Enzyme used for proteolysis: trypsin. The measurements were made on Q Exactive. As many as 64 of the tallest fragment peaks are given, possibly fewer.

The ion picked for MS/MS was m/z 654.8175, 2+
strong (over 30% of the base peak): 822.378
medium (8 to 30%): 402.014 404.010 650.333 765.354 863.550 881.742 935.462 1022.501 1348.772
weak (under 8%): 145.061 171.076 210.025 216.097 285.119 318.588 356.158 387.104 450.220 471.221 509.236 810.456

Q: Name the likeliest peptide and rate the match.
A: SGAASLGN[Deamidated]SIDTSK
P(correct): 0.98

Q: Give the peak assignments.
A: b2 at 145.061, b3 at 216.097, b5-H2O at 356.158, y4 at 450.220, y6 at 650.333, y7 at 765.354, y8 at 822.378, y9 at 935.462, y10 at 1022.501

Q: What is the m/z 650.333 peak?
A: The peak at m/z 650.333 is y6: the last 6 residues (SIDTSK), charge 1+.